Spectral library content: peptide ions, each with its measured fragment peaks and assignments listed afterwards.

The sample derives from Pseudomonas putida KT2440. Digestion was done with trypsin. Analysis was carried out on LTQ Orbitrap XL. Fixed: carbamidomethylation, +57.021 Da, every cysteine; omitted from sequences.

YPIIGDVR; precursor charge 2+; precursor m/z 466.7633
(70.066,627) [imm P];
(72.081,354) [imm V];
(84.045,154);
(84.081,63);
(86.097,866) [imm L/I];
(101.071,61);
(102.055,26);
(110.071,32);
(120.081,322);
(129.102,180);
(136.075,717) [imm Y];
(175.118,63) [y1+];
(183.149,464) [internal PI-CO];
(187.106,25);
(211.144,306) [internal PI];
(233.128,230) [a2+];
(261.123,226) [b2+];
(274.186,1000) [y2+];
(385.234,342) [y7++];
(446.235,226) [y4+];
(496.274,54) [internal PIIGD];
(559.317,644) [y5+];
(672.401,401) [y6+];
(769.449,102) [y7+]
Match confidence: almost certain

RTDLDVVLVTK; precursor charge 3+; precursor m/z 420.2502
(88.040,125) [imm D];
(101.071,76);
(110.071,137);
(120.081,411);
(129.102,236) [y1-H2O+];
(136.075,406);
(147.112,171) [y1+];
(157.133,236);
(175.118,251);
(185.165,121) [internal VL-CO];
(199.179,85);
(213.160,82) [internal VL];
(248.160,458) [y2+];
(249.159,78);
(317.192,340);
(347.231,144) [y3+];
(373.183,313) [b3+];
(426.219,90);
(432.219,752);
(460.312,367) [y4+];
(486.266,170) [b4+];
(545.304,73);
(559.378,270) [y5+];
(563.284,38);
(601.292,1000) [b5+];
(700.362,250) [b6+]
Match confidence: almost certain

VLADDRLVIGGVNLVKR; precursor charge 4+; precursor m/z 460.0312
(157.133,36);
(175.118,251) [y1+];
(185.165,1000) [a2+];
(213.160,291) [b2+];
(303.215,84) [y2+];
(315.209,91) [y5++];
(321.681,168);
(402.282,436) [y3+];
(421.764,191) [y8++];
(478.308,93) [y9++];
(480.301,145) [y13+++];
(515.369,256) [y4+];
(542.323,457) [y15+++];
(571.277,142);
(580.014,79) [y16+++];
(629.408,724) [y5+];
(670.352,508) [b6+];
(777.458,140) [y14++];
(783.431,252) [b7+];
(785.508,38) [y7+];
(812.982,87) [y15++];
(825.497,41) [y8-NH3+];
(842.517,569) [y8+];
(897.475,367)
Match confidence: almost certain